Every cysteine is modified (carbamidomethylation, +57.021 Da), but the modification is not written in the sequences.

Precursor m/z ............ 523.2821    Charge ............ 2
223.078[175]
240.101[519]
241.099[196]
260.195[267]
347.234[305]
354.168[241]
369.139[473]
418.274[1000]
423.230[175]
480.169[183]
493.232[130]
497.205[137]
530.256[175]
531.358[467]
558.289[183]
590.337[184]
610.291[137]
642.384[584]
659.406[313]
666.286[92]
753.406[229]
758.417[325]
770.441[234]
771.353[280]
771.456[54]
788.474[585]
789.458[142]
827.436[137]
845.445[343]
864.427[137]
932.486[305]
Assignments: 260.20 [y2 +LK], 347.23 [y3 +S], 418.27 [y4 +A], 531.36 [y5 +I], 659.41 [y6 +Q], 788.47 [y7 +E], 642.38 [y6-NH3], 770.44 [y7-H2O], 240.10 [b2-H2O], 369.14 [b3-H2O], 497.21 [b4-H2O], 610.29 [b5-H2O]
Top candidate: EQEQIASLK (near certain)
Mods: none
Molecular formula: C44H76N12O17
Explained intensity: 58%
Precursor neutral mass: 1044.550 Da

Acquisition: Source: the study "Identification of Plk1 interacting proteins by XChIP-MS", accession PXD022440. The sample was obtained from Xenopus laevis. Experimental condition: material: chromatin immunoprecipitate from sperm nuclei replicated in egg extract; extract: formaldehyde cross-linked chromatin immunoprecipitation, in-gel tryptic digest. Digestion enzyme: trypsin. Measured on TripleTOF 4600.